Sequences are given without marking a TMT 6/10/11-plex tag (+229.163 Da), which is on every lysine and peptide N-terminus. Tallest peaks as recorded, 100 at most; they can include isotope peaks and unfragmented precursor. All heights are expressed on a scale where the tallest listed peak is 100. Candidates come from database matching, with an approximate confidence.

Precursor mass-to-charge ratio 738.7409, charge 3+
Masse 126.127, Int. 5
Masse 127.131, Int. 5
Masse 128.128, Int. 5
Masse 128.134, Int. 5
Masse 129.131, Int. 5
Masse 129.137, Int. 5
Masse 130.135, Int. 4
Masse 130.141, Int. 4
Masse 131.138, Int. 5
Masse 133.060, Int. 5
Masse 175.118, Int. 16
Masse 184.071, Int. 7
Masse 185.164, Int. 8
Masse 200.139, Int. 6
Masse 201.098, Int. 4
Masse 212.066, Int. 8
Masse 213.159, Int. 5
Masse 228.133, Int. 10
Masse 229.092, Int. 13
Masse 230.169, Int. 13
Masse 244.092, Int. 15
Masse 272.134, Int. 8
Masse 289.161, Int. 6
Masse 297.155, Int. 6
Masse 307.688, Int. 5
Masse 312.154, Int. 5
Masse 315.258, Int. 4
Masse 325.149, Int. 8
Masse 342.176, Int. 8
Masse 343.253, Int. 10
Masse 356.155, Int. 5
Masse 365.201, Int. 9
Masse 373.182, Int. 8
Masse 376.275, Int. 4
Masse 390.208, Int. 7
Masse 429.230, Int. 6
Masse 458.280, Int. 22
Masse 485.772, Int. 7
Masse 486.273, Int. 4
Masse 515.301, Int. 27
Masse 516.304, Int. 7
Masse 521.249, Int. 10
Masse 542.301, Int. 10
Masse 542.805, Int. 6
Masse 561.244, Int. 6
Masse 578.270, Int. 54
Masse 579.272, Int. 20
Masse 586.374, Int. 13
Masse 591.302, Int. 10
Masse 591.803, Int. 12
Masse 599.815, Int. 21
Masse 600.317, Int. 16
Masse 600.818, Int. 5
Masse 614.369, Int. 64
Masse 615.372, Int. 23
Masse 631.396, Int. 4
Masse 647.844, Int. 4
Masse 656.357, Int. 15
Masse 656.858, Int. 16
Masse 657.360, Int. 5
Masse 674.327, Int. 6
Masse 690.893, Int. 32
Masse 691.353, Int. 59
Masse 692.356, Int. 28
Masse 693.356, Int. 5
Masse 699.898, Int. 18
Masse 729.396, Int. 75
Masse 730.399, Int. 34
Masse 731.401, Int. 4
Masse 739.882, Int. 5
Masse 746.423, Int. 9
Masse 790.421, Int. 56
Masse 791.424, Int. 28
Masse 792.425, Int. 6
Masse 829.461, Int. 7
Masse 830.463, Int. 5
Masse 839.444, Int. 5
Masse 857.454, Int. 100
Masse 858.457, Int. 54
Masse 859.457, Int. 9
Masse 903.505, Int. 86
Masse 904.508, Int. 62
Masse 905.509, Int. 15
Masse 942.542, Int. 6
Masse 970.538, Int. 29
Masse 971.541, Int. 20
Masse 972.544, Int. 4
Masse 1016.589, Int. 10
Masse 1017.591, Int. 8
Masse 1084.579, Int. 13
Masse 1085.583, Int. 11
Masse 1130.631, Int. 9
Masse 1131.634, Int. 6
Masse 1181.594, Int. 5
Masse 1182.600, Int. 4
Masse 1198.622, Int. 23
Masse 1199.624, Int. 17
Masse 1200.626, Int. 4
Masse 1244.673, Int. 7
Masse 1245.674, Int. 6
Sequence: IDGVDQLNNILVIGMTNR (confidence 99%)
Modifications: only the fixed ones | Mass error: -1.5 ppm | Explained intensity: 83% | Backbone bonds with an ion: 17 of 17 | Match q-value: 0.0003 | Protein: Vesicle-fusing ATPase 1 (comt, P46461) | Position in protein: 358-375 | Taxon: Drosophila melanogaster | Order not fixed by the main ion series: none
Explained peaks: reporter at 126.127; reporter at 127.131; reporter at 128.128; reporter at 128.134; reporter at 129.131; reporter at 129.137; reporter at 130.135; reporter at 130.141; reporter at 131.138; y1 at 175.118; LV-CO internal at 185.164; LN-CO internal at 200.139; NN-CO internal at 201.098; LV internal at 213.159; LN internal at 228.133; NN internal at 229.092; tag ion at 230.169; DQ internal at 244.092; y2-NH3 at 272.134; y2 at 289.161; a1 at 315.258; LNN internal at 342.176; b1 at 343.253; y3-NH3 at 373.182; y3 at 390.208; b2 at 458.280; b3 at 515.301; b3 iso1 at 516.304; y4 at 521.249; y5-NH3 at 561.244; y5 at 578.270; y5 iso1 at 579.272; a4 at 586.374; b4 at 614.369; b4 iso1 at 615.372; y6-NH3 at 674.327; y6 at 691.353; y6 iso1 at 692.356; y6 iso2 at 693.356; b5 at 729.396; b5 iso1 at 730.399; b5 iso2 at 731.401; y7 at 790.421; y7 iso1 at 791.424; y7 iso2 at 792.425; a6 at 829.461; a6 iso1 at 830.463; b6-H2O at 839.444; b6 at 857.454; b6 iso1 at 858.457; b6 iso2 at 859.457; y8 at 903.505; y8 iso1 at 904.508; y8 iso2 at 905.509; a7 at 942.542; b7 at 970.538; b7 iso1 at 971.541; b7 iso2 at 972.544; y9 at 1016.589; y9 iso1 at 1017.591; b8 at 1084.579; b8 iso1 at 1085.583; y10 at 1130.631; y10 iso1 at 1131.634; b9-NH3 at 1181.594; b9-NH3 iso1 at 1182.600; b9 at 1198.622; b9 iso1 at 1199.624; b9 iso2 at 1200.626; y11 at 1244.673; y11 iso1 at 1245.674

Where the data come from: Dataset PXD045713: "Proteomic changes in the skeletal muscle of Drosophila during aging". The biological source of the sample is Drosophila melanogaster. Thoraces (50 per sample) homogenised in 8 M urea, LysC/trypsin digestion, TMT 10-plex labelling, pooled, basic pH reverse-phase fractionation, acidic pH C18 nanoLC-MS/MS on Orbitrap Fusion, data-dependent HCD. Conditions of this sample: run type: fraction series; strain: w1118; material: thorax (skeletal muscle), male; mixed conditions: age 1 week and 8 weeks; fraction: 4. The peptides come from proteins digested with trypsin. Precursors were fragmented using HCD; instrument: Orbitrap Fusion.